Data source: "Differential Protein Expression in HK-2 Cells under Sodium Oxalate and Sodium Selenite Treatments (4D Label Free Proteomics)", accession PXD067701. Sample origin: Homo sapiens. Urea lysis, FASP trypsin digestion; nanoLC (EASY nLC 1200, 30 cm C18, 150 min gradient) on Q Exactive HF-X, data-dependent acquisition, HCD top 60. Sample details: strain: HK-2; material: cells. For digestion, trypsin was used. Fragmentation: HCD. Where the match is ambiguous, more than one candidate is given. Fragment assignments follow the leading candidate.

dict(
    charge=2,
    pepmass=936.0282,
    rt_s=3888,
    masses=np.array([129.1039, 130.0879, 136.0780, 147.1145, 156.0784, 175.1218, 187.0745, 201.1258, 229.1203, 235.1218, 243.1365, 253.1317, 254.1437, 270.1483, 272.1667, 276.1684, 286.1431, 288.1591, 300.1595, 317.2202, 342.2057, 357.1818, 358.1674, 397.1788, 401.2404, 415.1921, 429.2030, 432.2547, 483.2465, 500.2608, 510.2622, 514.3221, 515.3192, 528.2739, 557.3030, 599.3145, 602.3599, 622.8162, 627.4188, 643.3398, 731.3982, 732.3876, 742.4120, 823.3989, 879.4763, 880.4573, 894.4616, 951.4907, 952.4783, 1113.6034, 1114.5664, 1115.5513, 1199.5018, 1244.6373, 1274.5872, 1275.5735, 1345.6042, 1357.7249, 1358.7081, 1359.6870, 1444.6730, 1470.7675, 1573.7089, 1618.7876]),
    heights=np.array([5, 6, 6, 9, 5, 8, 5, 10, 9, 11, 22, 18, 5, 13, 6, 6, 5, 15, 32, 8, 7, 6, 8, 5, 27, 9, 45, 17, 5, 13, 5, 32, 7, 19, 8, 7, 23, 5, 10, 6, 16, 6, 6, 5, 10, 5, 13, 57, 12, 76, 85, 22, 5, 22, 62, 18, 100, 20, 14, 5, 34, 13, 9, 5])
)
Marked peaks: y1 +R 175.1218, y5 643.3398, y6 +V 742.4120, y7 +H 879.4763, y9(2+) +PH 557.3030, y10 +M 1244.6373, y10(2+) 622.8162, y12 +IL 1470.7675, b3 +SSL 288.1591, b4 +I 401.2404, b5 +I 514.3221, b6 +L 627.4188, b12 1357.7249, y8-NH3(2+) 500.2608, b3-H2O 270.1483
Call: SSLIILMPHHVEPLER
Match confidence: 99%
Other possibilities: none
Mods: none | Elemental formula: C84H139N23O23S | Calculated mass: 1870.0135 Da | Precursor mass error: +15.1 ppm | Bond coverage: 10 of 15 | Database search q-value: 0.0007 | Organism: Homo sapiens | Observed mass: 1870.042 Da | Stretches of unproven order: S1-L3, P8-H9, P13-E15